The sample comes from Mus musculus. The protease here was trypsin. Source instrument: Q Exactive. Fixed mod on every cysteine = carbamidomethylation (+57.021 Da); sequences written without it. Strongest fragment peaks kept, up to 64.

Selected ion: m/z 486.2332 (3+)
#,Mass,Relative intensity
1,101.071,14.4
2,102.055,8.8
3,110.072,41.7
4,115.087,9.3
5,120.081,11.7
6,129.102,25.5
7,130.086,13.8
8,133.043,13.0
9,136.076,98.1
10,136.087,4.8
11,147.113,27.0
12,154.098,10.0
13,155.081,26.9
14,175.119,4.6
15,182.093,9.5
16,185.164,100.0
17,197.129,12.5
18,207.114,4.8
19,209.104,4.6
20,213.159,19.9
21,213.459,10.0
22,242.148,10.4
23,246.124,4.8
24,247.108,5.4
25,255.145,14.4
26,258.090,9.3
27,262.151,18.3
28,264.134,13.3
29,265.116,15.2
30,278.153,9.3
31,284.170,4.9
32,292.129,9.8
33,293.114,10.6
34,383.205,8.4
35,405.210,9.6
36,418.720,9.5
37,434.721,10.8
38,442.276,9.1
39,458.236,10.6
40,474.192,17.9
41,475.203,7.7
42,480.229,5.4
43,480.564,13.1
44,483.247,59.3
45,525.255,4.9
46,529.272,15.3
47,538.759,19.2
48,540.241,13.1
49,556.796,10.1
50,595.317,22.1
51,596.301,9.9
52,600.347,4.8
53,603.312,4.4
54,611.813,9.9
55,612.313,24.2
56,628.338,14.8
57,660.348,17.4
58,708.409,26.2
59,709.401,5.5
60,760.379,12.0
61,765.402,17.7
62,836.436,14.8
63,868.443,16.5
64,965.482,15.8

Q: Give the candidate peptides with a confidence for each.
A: QAYEPCLERYK
Confidence in the match: almost certain
Alternatives: none in contention

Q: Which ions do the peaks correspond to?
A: a1 (101.071), immonium E (102.055), y1-18 (129.102), y1-17 (130.086), immonium C(cam) (133.043), immonium Y (136.076), y1 (147.113), b2-18 (182.093), y6^2 (434.721), b4-18 (474.192), p-18^3 (480.229), p-17^3 (480.564), y7^2 (483.247), y8-18^2 (538.759), y4 (595.317), y5 (708.409), y6 (868.443), y7 (965.482)

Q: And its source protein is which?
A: Unconventional myosin-Ib (Myo1b, P46735), residues 636 to 646.

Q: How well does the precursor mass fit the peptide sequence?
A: theoretical_mz=486.2345; error=-2.7 ppm.